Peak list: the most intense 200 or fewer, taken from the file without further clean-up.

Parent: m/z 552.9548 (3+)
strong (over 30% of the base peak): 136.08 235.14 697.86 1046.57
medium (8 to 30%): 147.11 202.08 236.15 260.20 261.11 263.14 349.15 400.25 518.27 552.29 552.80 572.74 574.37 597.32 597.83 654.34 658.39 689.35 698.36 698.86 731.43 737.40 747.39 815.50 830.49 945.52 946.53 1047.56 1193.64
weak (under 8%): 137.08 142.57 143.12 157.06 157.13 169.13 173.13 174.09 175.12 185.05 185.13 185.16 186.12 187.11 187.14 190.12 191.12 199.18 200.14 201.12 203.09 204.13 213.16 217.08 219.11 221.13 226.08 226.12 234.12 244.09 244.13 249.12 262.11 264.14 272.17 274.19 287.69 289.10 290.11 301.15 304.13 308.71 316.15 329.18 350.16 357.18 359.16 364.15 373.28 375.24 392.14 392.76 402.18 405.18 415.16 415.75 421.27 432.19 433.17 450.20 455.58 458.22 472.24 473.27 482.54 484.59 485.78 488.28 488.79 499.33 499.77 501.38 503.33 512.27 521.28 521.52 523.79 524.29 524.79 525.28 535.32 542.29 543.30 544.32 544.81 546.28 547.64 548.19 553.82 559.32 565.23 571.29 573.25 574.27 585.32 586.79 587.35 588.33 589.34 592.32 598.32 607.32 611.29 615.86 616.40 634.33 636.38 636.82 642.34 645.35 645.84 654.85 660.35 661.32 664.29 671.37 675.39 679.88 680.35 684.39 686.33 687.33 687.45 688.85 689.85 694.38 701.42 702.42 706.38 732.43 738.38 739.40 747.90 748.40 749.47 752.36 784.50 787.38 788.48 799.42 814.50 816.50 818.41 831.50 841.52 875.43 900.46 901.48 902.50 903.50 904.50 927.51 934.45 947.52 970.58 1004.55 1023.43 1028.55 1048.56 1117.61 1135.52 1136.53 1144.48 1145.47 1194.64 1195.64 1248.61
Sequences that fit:
  YVSNFTDVDDKIIK (confidence 99%)
Mods: none | Elemental formula: C75H117N17O25 | Share of listed intensity explained: 56% | Cleavages seen: 13 of 13 | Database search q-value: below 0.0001 | Residues whose order the peaks leave open: none
Peaks accounted for: a2 = 235.14; Y immonium = 136.08; y12 2+ = 697.86; y9 = 1046.57; y12 2+ M+1 = 698.36; int. SN = 202.08; y8 = 945.52; y12 2+ M+2 = 698.86; y10 2+ = 597.32; b2 = 263.14; y1 = 147.11; y6 = 731.43; y12-NH3 2+ = 689.35; y7 = 830.49; y13 2+ = 747.39; y10 = 1193.64; int. SNF = 349.15; y9 M+1 = 1047.56; y8 M+1 = 946.53; a2 M+1 = 236.15; y2 = 260.20; y10 2+ M+1 = 597.83; y11 2+ = 654.34; y4 = 501.38; y12-H2O 2+ = 688.85; int. FT = 249.12; y5 = 616.40; y10 M+1 = 1194.64; Y immonium M+1 = 137.08; y3 = 373.28; y10 2+ M+2 = 598.32; int. VS = 187.11; y12-NH3 2+ M+1 = 689.85; y6 M+1 = 732.43; y7 2+ = 415.75; y13 2+ M+2 = 748.40; y9 2+ M+1 = 524.29; y11-H2O 2+ = 645.35; y8 M+2 = 947.52; int. SNFT = 450.20; y9 2+ = 523.79; y13 2+ M+1 = 747.90; y7 M+1 = 831.50; y5 2+ = 308.71; y9-H2O = 1028.55; int. TD = 217.08; y8 2+ = 473.27; int. FT-CO = 221.13; y8-H2O = 927.51; y10 M+2 = 1195.64; y13-H2O 2+ = 738.38; int. SN M+1 = 203.09; b2 M+1 = 264.14; y11 2+ M+1 = 654.85; y9 2+ M+2 = 524.79; int. DDKI = 472.24; int. VDDK = 458.22; y3 2+ = 187.14; int. DK = 244.13; int. SN-CO = 174.09; int. TDV = 316.15; int. DDK = 359.16; int. FTD = 364.15
Likely also present: GKDQIFEGPLASLKR (3+), giving y1 = 175.12; b2 = 186.12; b3 = 301.15; y4 = 503.33; b5 = 542.29; y5 = 574.37; y6 = 687.45; y7 = 784.50; b7 = 818.41; y8 = 841.52; b8 = 875.43

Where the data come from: Sample conditions: material: cell lysate; treatment: vehicle (DMSO); time: 4 h. The protease here was trypsin. What were the spectra measured on? Orbitrap Fusion.